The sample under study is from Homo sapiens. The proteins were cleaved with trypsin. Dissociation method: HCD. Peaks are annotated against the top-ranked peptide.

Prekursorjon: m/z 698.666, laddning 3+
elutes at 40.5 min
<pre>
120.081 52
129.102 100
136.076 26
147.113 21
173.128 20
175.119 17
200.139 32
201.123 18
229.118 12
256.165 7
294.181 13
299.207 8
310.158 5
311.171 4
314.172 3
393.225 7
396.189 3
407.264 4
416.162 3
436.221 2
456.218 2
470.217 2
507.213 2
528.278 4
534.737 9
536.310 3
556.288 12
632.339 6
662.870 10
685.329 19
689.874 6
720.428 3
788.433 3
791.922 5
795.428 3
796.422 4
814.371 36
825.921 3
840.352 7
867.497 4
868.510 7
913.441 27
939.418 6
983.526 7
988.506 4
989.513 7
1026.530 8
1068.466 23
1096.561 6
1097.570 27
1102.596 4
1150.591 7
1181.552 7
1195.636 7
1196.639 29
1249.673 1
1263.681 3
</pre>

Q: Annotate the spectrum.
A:
120.081 → immonium F
136.076 → immonium Y
175.119 → y1
393.225 → y3
416.162 → b4-H2O
470.217 → b8++
534.737 → b9++
556.288 → y4
685.329 → y5
814.371 → y6
840.352 → b7
913.441 → y7
939.418 → b8
1026.530 → y8
1068.466 → b9
1181.552 → b10

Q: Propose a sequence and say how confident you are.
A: C[+57.0215]SSVKYDVEIVEEYFAR
How sure: near certain

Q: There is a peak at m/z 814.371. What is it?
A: The peak at m/z 814.371 is assigned to y6, which represents the last 6 residues (EEYFAR), charge 1+.

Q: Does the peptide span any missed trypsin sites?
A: Total missed: 1 (after K5).

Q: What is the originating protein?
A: E3 ubiquitin-protein ligase UBR4 (UBR4, Q5T4S7), residues 1080 to 1096.

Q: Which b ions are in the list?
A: b7, b8, b9 and b10.